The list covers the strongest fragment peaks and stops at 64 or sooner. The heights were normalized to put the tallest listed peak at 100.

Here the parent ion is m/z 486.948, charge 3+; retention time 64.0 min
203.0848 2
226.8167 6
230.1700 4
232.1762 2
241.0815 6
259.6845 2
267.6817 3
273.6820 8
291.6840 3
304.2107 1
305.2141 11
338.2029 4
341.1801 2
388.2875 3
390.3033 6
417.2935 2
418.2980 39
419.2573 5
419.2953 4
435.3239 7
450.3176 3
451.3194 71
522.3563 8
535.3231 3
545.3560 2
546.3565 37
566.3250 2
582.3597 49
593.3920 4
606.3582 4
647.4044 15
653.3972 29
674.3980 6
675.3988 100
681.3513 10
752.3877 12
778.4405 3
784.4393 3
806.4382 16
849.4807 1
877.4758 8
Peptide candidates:
1) [TMTpro]-LQEMAMK[TMTpro] 0.99
Formula: C51[13C]14H113N11[15N]4O17S2
Monoisotopic mass: 1457.8231 Da
Explained intensity: 78%
Cleavages seen: 6 of 6
From protein: Peptidyl-prolyl cis-trans isomerase (fkpA, Q6MK44)
Location: 83-89
Organism: Bdellovibrio bacteriovorus
Measured neutral mass: 1457.822 Da
Residues the ladder does not order: none
Fragment ions: 451.3194 y1 | 582.3597 y2 | 291.6840 y2^2+ | 653.3972 y3 | 784.4393 y4 | 418.2980 b1 | 546.3565 b2 | 675.3988 b3 | 806.4382 b4 | 877.4758 b5 | 390.3033 a1 | 647.4044 a3 | 778.4405 a4 | 849.4807 a5 | 203.0848 int. MA | 305.2141 whole tag

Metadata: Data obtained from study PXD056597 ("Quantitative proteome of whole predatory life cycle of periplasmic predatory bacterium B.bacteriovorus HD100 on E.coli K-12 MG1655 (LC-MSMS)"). Taxon: Bdellovibrio bacteriovorus HD100. Sample conditions: strain: HD100 and K-12 MG1655; material: cell pellet; genotype: wild type; medium: Ca/HEPES buffer. Proteolysis: trypsin. Instrument used: Orbitrap Fusion Lumos.